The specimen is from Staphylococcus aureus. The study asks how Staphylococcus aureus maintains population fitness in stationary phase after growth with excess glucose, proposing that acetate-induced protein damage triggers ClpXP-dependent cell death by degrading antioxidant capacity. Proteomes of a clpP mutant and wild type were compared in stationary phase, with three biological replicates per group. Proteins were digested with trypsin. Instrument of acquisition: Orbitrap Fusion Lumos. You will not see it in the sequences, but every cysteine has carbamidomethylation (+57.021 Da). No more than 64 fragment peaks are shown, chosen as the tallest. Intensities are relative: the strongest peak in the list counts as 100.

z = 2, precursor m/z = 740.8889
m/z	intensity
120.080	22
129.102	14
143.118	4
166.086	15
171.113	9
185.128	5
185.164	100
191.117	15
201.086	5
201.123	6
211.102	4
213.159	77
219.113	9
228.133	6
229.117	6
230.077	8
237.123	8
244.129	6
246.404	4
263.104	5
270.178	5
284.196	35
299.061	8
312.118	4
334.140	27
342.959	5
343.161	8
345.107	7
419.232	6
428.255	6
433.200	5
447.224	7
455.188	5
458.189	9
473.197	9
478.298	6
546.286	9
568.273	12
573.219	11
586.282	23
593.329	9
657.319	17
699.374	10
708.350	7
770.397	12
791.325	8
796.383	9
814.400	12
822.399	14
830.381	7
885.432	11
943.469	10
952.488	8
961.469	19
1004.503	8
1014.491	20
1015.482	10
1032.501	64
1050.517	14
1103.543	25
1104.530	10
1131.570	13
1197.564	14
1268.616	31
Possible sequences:
1. IVAFDINDDKLAF (almost certain, 99%)
Mods: none | Formula: C69H105N15O21 | Calculated mass: 1479.7609 Da | Bonds covered: 11 of 12 | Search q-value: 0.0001 | Protein: Alcohol dehydrogenase (adh, Q99W07) | Position in protein: 189-201 | Taxon: Staphylococcus aureus | Precursor neutral mass: 1479.763 Da | Residues the ladder does not order: I1-V2
Annotated peaks: 120.080 is immonium F | 143.118 is internal VA-CO | 166.086 is y1 | 171.113 is internal VA | 185.128 is internal LA | 185.164 is a2 | 201.123 is internal DI-CO | 213.159 is b2 | 219.113 is y2-H2O | 228.133 is internal IN | 229.117 is internal DI | 230.077 is internal ND | 237.123 is y2 | 244.129 is internal DK | 263.104 is internal FD | 284.196 is b3 | 334.140 is internal AFD | 343.161 is internal DIN | 447.224 is internal AFDI | 458.189 is internal DIND | 473.197 is internal NDDK | 478.298 is y4 | 546.286 is b5 | 593.329 is y5 | 708.350 is y6 | 822.399 is y7 | 1032.501 is y9-H2O | 1050.517 is y9 | 1131.570 is b10 | 1197.564 is y10 | 1268.616 is y11